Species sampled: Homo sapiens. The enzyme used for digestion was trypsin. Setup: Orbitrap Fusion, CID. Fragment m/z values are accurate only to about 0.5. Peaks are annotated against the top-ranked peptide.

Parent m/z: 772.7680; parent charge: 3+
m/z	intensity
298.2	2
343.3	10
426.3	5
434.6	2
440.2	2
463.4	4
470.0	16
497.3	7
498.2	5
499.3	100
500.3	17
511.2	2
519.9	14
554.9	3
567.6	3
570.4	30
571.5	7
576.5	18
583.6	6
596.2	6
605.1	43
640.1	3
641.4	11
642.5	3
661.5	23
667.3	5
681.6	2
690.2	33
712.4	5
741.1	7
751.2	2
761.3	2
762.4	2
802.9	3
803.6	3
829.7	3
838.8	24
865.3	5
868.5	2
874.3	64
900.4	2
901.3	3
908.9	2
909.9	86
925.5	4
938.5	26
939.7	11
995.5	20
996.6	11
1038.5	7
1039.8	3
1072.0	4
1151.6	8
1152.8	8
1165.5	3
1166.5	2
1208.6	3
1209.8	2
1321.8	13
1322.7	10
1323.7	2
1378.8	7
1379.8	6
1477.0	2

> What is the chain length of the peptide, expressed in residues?
22 residues long.

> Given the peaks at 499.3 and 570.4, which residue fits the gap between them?
The gap equals 71.1 and corresponds to alanine (A), which has a residue mass of 71.0.

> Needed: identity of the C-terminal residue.
Arginine [R].

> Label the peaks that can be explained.
343.3 -> b1, 470.0 -> y9++, 497.3 -> b3, 499.3 -> y4, 500.3 -> y4 isotope, 519.9 -> b9++, 554.9 -> y11++, 570.4 -> y5, 571.5 -> y5 isotope, 576.5 -> b10++, 583.6 -> y12++, 605.1 -> b11++, 640.1 -> y13++, 641.4 -> y6, 642.5 -> y6 isotope, 661.5 -> b12++, 690.2 -> b13++, 712.4 -> y7, 802.9 -> b15++, 838.8 -> b16++, 868.5 -> b7, 874.3 -> b17++, 909.9 -> b18++, 925.5 -> b8, 938.5 -> y9, 939.7 -> y9 isotope, 995.5 -> y10, 996.6 -> y10 isotope, 1038.5 -> b9, 1151.6 -> b10, 1152.8 -> b10 isotope, 1165.5 -> y12, 1166.5 -> y12 isotope, 1208.6 -> b11, 1209.8 -> b11 isotope, 1321.8 -> b12, 1322.7 -> b12 isotope, 1378.8 -> b13, 1379.8 -> b13 isotope

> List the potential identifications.
  (tmt)-LPGEGNAGLLGLGPEAAAPGK(ac)R	0.99

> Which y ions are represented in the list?
y4, y5, y6, y7, y9, y10, y11, y12 and y13.